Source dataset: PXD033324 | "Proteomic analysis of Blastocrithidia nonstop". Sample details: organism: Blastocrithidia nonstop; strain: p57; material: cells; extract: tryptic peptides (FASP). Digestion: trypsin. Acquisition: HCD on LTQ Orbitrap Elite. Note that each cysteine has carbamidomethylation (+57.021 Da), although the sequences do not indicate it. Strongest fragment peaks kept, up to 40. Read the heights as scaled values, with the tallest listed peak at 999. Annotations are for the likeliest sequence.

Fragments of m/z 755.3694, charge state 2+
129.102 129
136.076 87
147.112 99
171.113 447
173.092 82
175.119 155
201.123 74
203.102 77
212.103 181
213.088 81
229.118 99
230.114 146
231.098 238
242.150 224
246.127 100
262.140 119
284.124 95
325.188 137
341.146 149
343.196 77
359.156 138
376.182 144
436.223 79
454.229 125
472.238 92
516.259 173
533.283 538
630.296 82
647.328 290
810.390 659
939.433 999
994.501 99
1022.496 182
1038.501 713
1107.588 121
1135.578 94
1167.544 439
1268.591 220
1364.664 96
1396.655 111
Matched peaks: 136.076 imm Y | 171.113 b2 | 173.092 internal AT | 175.119 y1 | 201.123 internal EV-28 | 203.102 internal TE-28 | 212.103 internal NP | 213.088 internal TE-18 | 229.118 internal EV | 230.114 internal GAT | 231.098 internal TE | 242.150 b3 | 325.188 b4-18 | 343.196 b4 | 359.156 internal GATE | 454.229 b5-18 | 472.238 b5 | 516.259 y4-17 | 533.283 y4 | 630.296 y5-17 | 647.328 y5 | 810.390 y6 | 939.433 y7 | 1038.501 y8 | 1167.544 y9 | 1268.591 y10 | 1396.655 y12
Peptide: LGATEVEYNPNFR (confidence 99%)
Mods: none
Monoisotopic mass: 1508.7260 Da
Precursor mass error: -1.1 ppm
Intensity explained: 82%
Cleavages seen: 10 of 12
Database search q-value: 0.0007
Measured neutral mass: 1508.724 Da
Residues the ladder does not order: P10-F12